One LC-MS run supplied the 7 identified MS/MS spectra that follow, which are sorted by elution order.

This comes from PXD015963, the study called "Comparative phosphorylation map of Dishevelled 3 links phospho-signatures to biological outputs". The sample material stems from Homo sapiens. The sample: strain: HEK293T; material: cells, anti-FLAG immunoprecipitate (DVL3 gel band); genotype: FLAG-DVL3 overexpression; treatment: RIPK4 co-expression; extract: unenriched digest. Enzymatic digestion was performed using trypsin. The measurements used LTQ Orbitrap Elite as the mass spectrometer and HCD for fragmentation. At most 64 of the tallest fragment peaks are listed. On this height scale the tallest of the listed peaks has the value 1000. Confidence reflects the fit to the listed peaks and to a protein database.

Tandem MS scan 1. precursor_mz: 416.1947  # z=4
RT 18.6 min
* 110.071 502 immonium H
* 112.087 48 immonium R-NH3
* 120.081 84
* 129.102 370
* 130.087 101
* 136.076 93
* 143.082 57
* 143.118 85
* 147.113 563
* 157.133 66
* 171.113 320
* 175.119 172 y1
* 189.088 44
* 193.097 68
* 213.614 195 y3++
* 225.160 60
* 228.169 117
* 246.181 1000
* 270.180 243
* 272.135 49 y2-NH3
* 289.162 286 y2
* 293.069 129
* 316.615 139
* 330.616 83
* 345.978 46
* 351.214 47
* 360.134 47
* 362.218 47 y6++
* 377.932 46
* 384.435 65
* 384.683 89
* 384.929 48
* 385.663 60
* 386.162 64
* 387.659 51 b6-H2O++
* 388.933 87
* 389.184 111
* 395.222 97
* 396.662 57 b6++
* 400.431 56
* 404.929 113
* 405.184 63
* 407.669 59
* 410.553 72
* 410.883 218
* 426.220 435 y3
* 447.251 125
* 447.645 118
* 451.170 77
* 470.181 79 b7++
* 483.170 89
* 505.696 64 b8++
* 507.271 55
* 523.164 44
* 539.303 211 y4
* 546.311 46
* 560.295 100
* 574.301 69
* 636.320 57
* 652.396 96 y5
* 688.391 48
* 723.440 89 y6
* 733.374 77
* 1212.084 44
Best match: C[+125.0477]HTTHSM[+15.9949]ALIHNR - 90%
Protein match: DNA replication licensing factor MCM4 (MCM4, P33991)

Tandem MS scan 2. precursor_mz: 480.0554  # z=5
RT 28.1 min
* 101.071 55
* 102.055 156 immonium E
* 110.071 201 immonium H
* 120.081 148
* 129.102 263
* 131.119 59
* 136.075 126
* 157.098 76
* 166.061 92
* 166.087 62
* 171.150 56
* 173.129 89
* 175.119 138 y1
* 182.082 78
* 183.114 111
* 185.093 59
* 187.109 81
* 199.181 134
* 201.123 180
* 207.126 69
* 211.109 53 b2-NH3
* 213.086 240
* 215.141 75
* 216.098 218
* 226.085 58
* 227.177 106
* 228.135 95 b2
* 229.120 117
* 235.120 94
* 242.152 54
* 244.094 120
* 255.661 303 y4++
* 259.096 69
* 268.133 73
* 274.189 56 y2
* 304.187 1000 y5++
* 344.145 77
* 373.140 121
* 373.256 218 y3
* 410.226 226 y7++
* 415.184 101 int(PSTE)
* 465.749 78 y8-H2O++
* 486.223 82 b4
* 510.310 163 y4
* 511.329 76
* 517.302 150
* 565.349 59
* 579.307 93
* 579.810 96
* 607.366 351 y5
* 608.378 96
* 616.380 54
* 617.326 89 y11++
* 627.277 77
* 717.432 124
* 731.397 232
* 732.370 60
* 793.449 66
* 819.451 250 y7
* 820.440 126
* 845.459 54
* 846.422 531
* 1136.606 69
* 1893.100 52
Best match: INEEISVKHLPSTEPDPHVVR - 90%
Modified residues: none
Formula: C105H170N30O34
Error: -3.7 ppm
Protein match: Heterogeneous nuclear ribonucleoprotein U-like protein 1 (HNRNPUL1, Q9BUJ2)
Order not shown by the fragments: I1-N2, I5-L10, P11-E14, P15-D16

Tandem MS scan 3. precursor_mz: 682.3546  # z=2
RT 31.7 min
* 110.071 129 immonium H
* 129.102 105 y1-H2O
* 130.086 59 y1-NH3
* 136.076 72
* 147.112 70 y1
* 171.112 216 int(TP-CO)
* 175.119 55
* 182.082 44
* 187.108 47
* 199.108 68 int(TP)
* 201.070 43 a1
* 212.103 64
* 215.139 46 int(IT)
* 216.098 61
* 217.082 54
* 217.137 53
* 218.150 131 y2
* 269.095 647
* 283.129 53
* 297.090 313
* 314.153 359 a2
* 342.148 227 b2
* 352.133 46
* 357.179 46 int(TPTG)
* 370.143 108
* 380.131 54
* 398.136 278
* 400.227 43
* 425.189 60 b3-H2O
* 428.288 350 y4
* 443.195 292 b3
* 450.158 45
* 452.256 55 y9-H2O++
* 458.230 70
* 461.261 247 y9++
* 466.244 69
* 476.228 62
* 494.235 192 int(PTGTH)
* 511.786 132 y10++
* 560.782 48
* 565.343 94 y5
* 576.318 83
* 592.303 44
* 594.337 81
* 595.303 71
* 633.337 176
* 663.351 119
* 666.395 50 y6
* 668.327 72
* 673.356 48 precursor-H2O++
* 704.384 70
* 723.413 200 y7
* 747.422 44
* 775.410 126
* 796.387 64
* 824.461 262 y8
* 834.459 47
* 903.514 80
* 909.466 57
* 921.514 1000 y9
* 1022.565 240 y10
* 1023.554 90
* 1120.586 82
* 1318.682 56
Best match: C[+125.0477]ITPTGTHPLAK - 90%
Protein match: Progranulin (GRN, P28799)

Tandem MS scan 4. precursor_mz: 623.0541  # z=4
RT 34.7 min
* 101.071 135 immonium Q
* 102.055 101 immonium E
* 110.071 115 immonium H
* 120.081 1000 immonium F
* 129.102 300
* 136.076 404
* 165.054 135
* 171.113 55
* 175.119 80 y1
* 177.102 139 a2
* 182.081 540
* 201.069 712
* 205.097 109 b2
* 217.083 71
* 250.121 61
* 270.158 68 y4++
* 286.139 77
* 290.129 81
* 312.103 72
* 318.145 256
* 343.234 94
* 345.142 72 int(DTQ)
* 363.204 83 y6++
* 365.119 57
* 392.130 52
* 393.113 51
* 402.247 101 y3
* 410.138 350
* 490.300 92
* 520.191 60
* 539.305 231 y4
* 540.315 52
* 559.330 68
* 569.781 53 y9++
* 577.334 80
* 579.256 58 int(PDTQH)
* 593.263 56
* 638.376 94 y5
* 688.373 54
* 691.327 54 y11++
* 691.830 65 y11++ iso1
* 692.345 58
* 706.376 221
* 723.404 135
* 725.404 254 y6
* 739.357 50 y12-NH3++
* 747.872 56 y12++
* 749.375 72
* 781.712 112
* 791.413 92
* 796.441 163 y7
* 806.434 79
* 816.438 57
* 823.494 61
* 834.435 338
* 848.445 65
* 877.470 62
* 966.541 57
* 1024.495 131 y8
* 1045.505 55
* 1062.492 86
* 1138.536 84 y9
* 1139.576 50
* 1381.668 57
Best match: FGPDTQHLVLNENC[+125.0477]ASVHNLR - 90%
Protein match: Zinc phosphodiesterase ELAC protein 2 (ELAC2, Q9BQ52)

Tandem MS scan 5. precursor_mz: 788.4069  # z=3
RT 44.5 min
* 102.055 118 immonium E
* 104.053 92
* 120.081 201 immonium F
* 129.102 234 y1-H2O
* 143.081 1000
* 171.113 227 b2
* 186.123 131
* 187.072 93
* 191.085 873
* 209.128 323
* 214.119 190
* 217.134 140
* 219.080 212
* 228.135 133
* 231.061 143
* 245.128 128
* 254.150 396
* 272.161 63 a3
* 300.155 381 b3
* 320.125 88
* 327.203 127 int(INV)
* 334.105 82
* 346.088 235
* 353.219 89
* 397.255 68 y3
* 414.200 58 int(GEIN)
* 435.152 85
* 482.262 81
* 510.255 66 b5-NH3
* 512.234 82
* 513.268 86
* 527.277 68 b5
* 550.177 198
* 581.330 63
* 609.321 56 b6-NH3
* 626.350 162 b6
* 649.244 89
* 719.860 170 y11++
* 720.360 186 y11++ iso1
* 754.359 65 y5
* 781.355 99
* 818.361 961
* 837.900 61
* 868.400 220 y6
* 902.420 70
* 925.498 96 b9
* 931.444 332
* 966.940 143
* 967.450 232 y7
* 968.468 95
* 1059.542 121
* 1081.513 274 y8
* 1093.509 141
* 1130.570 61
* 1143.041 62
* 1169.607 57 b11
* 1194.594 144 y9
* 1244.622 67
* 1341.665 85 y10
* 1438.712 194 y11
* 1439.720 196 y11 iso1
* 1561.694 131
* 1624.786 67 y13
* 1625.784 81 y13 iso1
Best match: LGEINVIGEPFLNVNC[+125.0477]EHIK - 90%
Protein match: DNA replication licensing factor MCM4 (MCM4, P33991)

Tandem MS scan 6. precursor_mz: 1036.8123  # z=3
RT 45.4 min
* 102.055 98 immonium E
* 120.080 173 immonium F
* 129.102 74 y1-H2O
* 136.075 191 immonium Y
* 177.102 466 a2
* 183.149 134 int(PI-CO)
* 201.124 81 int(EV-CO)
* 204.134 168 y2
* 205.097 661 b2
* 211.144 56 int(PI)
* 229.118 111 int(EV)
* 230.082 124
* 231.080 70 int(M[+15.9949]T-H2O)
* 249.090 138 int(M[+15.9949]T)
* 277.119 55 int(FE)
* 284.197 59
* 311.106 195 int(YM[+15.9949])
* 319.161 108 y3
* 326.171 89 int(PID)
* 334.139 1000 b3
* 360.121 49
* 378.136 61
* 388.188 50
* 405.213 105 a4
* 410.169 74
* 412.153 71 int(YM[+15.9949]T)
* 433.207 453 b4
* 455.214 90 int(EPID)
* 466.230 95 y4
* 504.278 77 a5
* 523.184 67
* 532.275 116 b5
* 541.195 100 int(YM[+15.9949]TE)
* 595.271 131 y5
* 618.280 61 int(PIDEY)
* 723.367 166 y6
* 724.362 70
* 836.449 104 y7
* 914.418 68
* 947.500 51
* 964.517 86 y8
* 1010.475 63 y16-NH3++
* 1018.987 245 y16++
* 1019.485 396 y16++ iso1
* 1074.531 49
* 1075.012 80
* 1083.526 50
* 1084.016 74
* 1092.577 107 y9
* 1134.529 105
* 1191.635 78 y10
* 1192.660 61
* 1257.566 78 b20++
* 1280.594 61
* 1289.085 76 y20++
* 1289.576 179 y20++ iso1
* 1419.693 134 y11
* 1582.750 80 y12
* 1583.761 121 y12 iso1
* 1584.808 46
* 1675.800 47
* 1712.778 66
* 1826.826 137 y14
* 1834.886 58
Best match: GFEVVYM[+15.9949]TEPIDEYC[+125.0477]VQQLKEFDGK - 90%

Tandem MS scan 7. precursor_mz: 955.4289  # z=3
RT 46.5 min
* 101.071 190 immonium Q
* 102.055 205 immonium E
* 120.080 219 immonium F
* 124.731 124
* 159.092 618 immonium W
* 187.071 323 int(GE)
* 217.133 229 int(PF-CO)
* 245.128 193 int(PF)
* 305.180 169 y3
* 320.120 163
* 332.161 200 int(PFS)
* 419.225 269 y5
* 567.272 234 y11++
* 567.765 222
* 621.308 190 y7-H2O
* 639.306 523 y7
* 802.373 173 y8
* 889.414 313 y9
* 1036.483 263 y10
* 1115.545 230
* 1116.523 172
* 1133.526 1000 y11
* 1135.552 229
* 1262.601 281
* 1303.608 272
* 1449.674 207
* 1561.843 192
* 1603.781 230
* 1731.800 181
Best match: IGWSLDSC[+125.0477]STQLGEEPFSYGYGGTGK - 90%
Protein match: Heterogeneous nuclear ribonucleoprotein U-like protein 1 (HNRNPUL1, Q9BUJ2)